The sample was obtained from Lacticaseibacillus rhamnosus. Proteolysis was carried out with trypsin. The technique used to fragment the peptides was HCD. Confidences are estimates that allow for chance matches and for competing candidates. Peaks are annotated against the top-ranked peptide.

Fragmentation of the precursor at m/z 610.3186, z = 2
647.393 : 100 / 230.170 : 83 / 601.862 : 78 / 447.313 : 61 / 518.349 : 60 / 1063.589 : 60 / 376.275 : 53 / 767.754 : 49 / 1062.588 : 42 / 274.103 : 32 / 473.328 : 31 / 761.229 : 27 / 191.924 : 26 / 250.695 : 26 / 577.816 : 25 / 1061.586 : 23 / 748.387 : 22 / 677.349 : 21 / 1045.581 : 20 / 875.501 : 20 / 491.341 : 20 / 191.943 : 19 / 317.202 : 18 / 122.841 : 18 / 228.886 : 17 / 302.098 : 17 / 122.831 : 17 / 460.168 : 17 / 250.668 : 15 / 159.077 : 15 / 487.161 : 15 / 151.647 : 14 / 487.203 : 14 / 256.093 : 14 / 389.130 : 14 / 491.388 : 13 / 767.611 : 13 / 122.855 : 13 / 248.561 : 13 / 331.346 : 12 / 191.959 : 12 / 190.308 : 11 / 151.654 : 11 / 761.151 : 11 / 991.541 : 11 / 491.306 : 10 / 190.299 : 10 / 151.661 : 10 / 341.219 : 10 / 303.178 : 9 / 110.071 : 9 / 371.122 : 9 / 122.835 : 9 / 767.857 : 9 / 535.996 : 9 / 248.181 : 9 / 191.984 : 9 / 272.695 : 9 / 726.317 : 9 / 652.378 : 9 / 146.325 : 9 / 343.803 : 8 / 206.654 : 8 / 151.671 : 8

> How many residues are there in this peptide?
Length: 10 residues.

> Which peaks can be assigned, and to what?
- 376.28: y1 +K[TMT6plex]
- 447.31: y2 +A
- 518.35: y3 +A
- 647.39: y4 +E
- 875.50: y6 +DI
- 159.08: b2 +AS
- 274.10: b3 +D
- 460.17: b5 +AD
- 256.09: b3-H2O
- 302.10: DAD internal
- 389.13: SDAD internal
- 230.17: intact tag

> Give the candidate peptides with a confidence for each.
ASDADIEAAK[TMT6plex], 90%

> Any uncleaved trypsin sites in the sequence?
Missed sites: 0.

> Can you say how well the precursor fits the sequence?
Using the theoretical m/z of 610.3220, one obtains an error of -5.6 ppm.

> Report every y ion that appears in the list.
y1, y2, y3, y4 and y6.